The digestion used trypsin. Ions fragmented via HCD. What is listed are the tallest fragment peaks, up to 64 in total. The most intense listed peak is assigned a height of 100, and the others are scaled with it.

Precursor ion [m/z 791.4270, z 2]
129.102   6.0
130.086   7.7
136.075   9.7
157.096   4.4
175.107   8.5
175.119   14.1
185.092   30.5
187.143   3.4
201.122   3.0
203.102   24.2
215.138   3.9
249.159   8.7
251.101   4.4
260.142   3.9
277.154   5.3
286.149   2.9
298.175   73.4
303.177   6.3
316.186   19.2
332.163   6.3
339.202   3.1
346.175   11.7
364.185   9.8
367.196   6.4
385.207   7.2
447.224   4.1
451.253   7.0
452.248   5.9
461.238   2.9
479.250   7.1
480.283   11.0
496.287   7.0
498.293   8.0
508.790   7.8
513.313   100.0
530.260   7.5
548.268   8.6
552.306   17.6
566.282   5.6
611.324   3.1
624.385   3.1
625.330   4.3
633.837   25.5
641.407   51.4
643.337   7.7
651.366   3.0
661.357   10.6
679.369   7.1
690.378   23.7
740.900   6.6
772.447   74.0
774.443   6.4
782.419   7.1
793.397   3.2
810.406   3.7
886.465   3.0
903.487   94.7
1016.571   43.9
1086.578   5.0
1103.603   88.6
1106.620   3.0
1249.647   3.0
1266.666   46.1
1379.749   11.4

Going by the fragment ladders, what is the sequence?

The precursor ion at m/z 791.4270 carries charge 2+, so its neutral mass is 1580.839 Da.

y series read C-terminus first; origin at water plus a proton (19.018):
y1 175.119: +156.101 = R
y2 303.177: +128.058 = Q
y4 513.313: +210.136 = perhaps L/I + P (order unknown)
y5 641.407: +128.094 = K
y6 772.447: +131.040 = M
y7 903.487: +131.040 = M
y8 1016.571: +113.084 = L/I
y9 1103.603: +87.032 = S
y10 1266.666: +163.063 = Y
y11 1379.749: +113.083 = L/I
Step from the last y ion to MH+: 202.10 = a gap consistent with T + T

b-ion ladder, read starting at the N-terminus, from a single proton (1.007):
b2 203.102: +202.095 = perhaps A + M, or T + T (order unknown)
b3 316.186: +113.084 = L/I
b4 479.250: +163.064 = Y
b5 566.282: +87.032 = S
b6 679.369: +113.087 = L/I
b7 810.406: +131.037 = M

What the steps support is <gap 202.095>LYSLMMK<gap 210.136>QR; they leave the rest open. Each L may be isoleucine.

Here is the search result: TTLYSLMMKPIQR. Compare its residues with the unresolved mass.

202.095 Da is TT, whose residues add up to 202.095.
210.136 Da is PI, whose residues add up to 210.137.
Peptide mass: 1580.842 Da (calculated).

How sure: firm
What each peak is: Y immonium at 136.075, a2 at 175.107, y1 at 175.119, b2-H2O at 185.092, TL-CO internal at 187.143, SL internal at 201.122, b2 at 203.102, TL internal at 215.138, LY-CO internal at 249.159, YS internal at 251.101, MK internal at 260.142, LY internal at 277.154, y2-NH3 at 286.149, b3-H2O at 298.175, y2 at 303.177, b3 at 316.186, SLM internal at 332.163, PIQ internal at 339.202, LYS-H2O internal at 346.175, LYS internal at 364.185, a4 at 451.253, y7(2+) at 452.248, b4-H2O at 461.238, b4 at 479.250, y4-NH3 at 496.287, y8(2+) at 508.790, y4 at 513.313, b5-H2O at 548.268, y9(2+) at 552.306, b5 at 566.282, y5-NH3 at 624.385, y10(2+) at 633.837, y5 at 641.407, a6 at 651.366, b6-H2O at 661.357, b6 at 679.369, y11(2+) at 690.378, y12(2+) at 740.900, y6 at 772.447, parent-H2O(2+) at 782.419, b7 at 810.406, y7-NH3 at 886.465, y7 at 903.487, y8 at 1016.571, y9-NH3 at 1086.578, y9 at 1103.603, y10-NH3 at 1249.647, y10 at 1266.666, y11 at 1379.749